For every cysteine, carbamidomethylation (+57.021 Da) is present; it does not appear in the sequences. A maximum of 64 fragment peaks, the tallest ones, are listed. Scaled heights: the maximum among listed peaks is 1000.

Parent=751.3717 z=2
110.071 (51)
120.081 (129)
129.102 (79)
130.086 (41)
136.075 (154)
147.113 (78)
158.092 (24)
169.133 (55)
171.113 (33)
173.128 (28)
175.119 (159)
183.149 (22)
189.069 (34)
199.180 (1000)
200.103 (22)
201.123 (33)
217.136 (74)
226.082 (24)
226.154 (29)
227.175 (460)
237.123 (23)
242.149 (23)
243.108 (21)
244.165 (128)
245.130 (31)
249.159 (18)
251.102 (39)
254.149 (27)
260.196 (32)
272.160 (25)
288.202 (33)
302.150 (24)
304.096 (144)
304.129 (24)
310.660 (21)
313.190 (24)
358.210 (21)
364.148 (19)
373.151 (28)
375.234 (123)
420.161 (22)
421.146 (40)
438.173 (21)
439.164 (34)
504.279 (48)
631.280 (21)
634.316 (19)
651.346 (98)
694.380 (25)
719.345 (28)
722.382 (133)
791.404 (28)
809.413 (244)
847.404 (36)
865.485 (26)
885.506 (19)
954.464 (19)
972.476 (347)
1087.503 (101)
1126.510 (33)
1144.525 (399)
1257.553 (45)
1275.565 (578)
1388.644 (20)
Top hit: IIMGDYSAFESIR [0.99]
Matched intensity: 80%; Bonds covered: 12 of 12; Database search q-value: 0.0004; Observed mass: 1500.729 Da; Order not fixed by the main ion series: none
Peak identities:
110.071 (51) unknown
120.081 (129) F immonium
129.102 (79) unknown
130.086 (41) unknown
136.075 (154) Y immonium
147.113 (78) unknown
158.092 (24) y1-NH3
169.133 (55) unknown
171.113 (33) unknown
173.128 (28) int. SI-CO
175.119 (159) y1
183.149 (22) unknown
189.069 (34) int. MG
199.180 (1000) a2
200.103 (22) unknown
201.123 (33) int. SI
217.136 (74) int. IM-CO
226.082 (24) unknown
226.154 (29) unknown
227.175 (460) b2
237.123 (23) unknown
242.149 (23) unknown
243.108 (21) unknown
244.165 (128) unknown
245.130 (31) int. IM
249.159 (18) unknown
251.102 (39) int. YS
254.149 (27) unknown
260.196 (32) unknown
272.160 (25) unknown
288.202 (33) y2
302.150 (24) int. IMG
304.096 (144) int. MGD
304.129 (24) unknown
310.660 (21) unknown
313.190 (24) unknown
358.210 (21) unknown
364.148 (19) int. FES
373.151 (28) unknown
375.234 (123) y3
420.161 (22) unknown
421.146 (40) unknown
438.173 (21) unknown
439.164 (34) unknown
504.279 (48) y4
631.280 (21) unknown
634.316 (19) y5-NH3
651.346 (98) y5
694.380 (25) unknown
719.345 (28) unknown
722.382 (133) y6
791.404 (28) y7-H2O
809.413 (244) y7
847.404 (36) unknown
865.485 (26) unknown
885.506 (19) unknown
954.464 (19) y8-H2O
972.476 (347) y8
1087.503 (101) y9
1126.510 (33) y10-H2O
1144.525 (399) y10
1257.553 (45) y11-H2O
1275.565 (578) y11
1388.644 (20) y12

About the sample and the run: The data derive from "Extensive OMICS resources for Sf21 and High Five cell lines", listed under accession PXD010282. The study covers Spodoptera frugiperda and Trichoplusia ni. The proteins had been digested by trypsin. Multiply charged fragments may be listed at their singly charged m/z, since the data were charge-deconvoluted.